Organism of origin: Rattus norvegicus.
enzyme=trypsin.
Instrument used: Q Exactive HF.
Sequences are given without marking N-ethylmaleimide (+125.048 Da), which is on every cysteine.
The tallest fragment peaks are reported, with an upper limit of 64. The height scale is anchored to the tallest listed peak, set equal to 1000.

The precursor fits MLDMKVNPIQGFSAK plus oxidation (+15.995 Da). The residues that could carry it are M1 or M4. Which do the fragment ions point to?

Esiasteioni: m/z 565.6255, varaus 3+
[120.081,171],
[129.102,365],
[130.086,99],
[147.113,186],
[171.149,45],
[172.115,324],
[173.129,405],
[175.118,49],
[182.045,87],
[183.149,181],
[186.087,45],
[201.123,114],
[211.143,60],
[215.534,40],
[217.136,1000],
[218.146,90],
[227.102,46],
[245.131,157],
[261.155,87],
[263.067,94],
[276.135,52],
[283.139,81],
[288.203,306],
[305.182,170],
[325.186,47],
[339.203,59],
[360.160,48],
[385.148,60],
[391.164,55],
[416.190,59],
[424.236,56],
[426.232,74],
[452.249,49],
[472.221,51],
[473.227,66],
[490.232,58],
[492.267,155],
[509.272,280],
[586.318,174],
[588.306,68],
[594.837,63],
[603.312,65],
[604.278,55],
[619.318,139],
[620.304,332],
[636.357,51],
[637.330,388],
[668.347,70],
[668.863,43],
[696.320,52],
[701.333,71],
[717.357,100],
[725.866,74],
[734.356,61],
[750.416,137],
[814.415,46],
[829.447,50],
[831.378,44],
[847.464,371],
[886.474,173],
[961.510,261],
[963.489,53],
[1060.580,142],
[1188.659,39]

The assignment to M4 agrees with b2 at 245.131, y12++ at 668.347 and y13++ at 725.866, while the assignment to M1 does not. The site turns out to be M4: MLDM(ox)KVNPIQGFSAK.

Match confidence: 99%
Fragment assignments:
imm F	120.081
y1-H2O	129.102
y1-NH3	130.086
y1	147.113
internal PI-CO	183.149
internal QG	186.087
y2-NH3	201.123
internal PI	211.143
a2	217.136
y2	218.146
b2	245.131
internal DM(ox)	263.067
internal M(ox)K	276.135
y3	305.182
internal NPI	325.186
internal PIQ	339.203
b3	360.160
internal DM(ox)K	391.164
b7-NH3++	416.190
y8++	424.236
y4	452.249
b8++	473.227
internal DM(ox)KV	490.232
y5	509.272
y11-NH3++	586.318
y11++	594.837
y6-H2O	619.318
y6-NH3	620.304
y12-CH4SO++	636.357
y6	637.330
y12++	668.347
y13-NH3++	717.357
y13++	725.866
b6	734.356
y7	750.416
y8-H2O	829.447
b7-NH3	831.378
y8	847.464
y9	961.510
y10	1060.580
y11	1188.659